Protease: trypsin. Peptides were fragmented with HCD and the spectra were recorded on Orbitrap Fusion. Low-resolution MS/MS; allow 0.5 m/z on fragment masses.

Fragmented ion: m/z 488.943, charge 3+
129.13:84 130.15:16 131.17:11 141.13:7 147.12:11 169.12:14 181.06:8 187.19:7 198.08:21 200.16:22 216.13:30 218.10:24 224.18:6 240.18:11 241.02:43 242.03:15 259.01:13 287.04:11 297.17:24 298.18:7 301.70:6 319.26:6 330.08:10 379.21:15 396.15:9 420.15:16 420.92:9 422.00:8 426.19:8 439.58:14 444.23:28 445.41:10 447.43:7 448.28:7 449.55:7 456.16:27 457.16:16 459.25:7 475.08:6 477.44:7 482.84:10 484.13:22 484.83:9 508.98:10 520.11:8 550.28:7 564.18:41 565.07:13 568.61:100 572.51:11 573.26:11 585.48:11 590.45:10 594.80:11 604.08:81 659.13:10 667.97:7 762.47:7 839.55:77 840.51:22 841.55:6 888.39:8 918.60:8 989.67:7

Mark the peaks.
m/z 147.12: y1
m/z 218.10: y2
m/z 444.23: y4
m/z 572.51: y5
m/z 839.55: y8
m/z 420.15: y8 2+
m/z 520.11: y10 2+
m/z 568.61: y11 2+
m/z 604.08: y12 2+
m/z 667.97: y13 2+
m/z 259.01: b2
m/z 330.08: b3
m/z 447.43: b9 2+
m/z 129.13: y1-H2O
m/z 200.16: y2-H2O
m/z 426.19: y4-H2O
m/z 241.02: b2-H2O
m/z 445.41: y4 13C
m/z 840.51: y8 13C

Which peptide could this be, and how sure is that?
[Carbamyl]-SQAPAKPAVKPEAK, probable, 90%

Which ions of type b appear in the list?
b2, b3 and b9.

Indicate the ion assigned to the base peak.
For m/z 568.61, the assignment is y11 2+: the last 11 residues (PAKPAVKPEAK), charge 2+.